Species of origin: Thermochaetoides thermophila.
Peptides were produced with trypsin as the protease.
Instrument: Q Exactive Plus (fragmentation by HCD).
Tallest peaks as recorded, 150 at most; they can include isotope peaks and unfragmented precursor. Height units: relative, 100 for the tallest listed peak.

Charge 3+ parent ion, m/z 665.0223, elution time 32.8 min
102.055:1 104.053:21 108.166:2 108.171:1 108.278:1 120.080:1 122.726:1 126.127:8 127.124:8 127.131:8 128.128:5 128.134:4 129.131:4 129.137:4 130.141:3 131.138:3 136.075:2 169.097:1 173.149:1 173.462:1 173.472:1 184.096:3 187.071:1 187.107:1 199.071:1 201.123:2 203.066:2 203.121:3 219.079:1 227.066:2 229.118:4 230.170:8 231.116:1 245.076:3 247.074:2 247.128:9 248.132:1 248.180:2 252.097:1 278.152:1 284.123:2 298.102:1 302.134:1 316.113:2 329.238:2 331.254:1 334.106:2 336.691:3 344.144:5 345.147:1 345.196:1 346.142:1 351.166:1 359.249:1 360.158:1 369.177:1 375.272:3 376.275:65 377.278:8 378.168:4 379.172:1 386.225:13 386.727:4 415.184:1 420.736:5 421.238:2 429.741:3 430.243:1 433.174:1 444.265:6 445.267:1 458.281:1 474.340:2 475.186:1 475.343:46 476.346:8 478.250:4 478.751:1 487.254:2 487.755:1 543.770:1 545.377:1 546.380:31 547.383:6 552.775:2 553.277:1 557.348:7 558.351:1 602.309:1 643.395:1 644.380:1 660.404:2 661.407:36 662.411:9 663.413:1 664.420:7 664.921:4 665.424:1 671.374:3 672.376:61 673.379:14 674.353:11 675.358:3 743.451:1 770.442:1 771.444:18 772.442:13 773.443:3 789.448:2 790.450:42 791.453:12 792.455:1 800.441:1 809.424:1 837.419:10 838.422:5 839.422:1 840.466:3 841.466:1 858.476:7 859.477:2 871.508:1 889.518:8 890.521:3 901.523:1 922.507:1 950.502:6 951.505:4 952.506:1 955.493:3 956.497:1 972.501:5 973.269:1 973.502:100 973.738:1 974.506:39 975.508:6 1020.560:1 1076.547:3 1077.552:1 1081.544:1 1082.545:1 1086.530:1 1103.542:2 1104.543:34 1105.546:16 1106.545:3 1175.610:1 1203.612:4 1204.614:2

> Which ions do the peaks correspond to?
- 376.28: y1 +K[+229.1629]
- 475.34: y2 +V
- 546.38: y3 +A
- 661.41: y4 +D
- 790.45: y5 +E
- 889.52: y6 +V
- 1020.56: y7 +M
- 329.24: b1 +[+229.1629]-V
- 444.27: b2 +D
- 557.35: b3 +I
- 672.38: b4 +D
- 771.44: b5 +V
- 858.48: b6 +S
- 973.50: b7 +D
- 1104.54: b8 +M
- 1203.61: b9 +V
- 359.25: y1-NH3
- 643.40: y4-H2O
- 644.38: y4-NH3
- 871.51: y6-H2O
- 840.47: b6-H2O
- 955.49: b7-H2O
- 1086.53: b8-H2O
- 743.45: a5
- 1076.55: a8
- 1175.61: a9
- 169.10: int(VS-H2O)
- 187.07: int(DA)
- 187.11: int(VS)
- 201.12: int(DI-CO)
- 203.07: int(SD)
- 203.12: int(MV-CO)
- 219.08: int(DM-CO)
- 227.07: int(ED-H2O)
- 229.12: int(DI)
- 231.12: int(MV)
- 245.08: int(ED)
- 247.07: int(DM)
- 284.12: int(DVS-H2O)
- 298.10: int(EDA-H2O)
- 302.13: int(DVS)
- 316.11: int(EDA)
- 334.11: int(SDM)
- 344.14: int(DID)
- 346.14: int(DMV)
- 360.16: int(MVE)
- 415.18: int(VEDA)
- 433.17: int(VSDM)
- 475.19: int(DMVE)
- 102.06: immonium E
- 104.05: immonium M
- 230.17: intact tag
- 126.13: tag reporter
- 127.12: tag reporter
- 127.13: tag reporter
- 128.13: tag reporter
- 128.13: tag reporter
- 129.13: tag reporter
- 129.14: tag reporter
- 130.14: tag reporter
- 131.14: tag reporter
- 345.15: int(DID) isotope
- 377.28: y1 isotope
- 445.27: b2 isotope
- 476.35: y2 isotope
- 547.38: y3 isotope
- 558.35: b3 isotope
- 662.41: y4 isotope
- 663.41: y4 2nd isotope
- 673.38: b4 isotope
- 772.44: b5 isotope
- 773.44: b5 2nd isotope
- 791.45: y5 isotope
- 792.46: y5 2nd isotope
- 841.47: b6-H2O isotope
- 859.48: b6 isotope
- 890.52: y6 isotope
- 956.50: b7-H2O isotope
- 974.51: b7 isotope
- 975.51: b7 2nd isotope
- 1077.55: a8 isotope
- 1105.55: b8 isotope
- 1106.55: b8 2nd isotope
- 1204.61: b9 isotope

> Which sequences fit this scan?
1. [+229.1629]-VDIDVSDMVEDAVK[+229.1629]: 99%

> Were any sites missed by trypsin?
None.

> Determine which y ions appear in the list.
y1, y2, y3, y4, y5, y6 and y7.

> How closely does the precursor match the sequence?
Since the calculated m/z is 665.0236, the error works out to -2.0 ppm.

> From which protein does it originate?
Integral membrane protein (CTHT_0071310, G0SFL8, Chaetomium thermophilum), residues 5 to 18.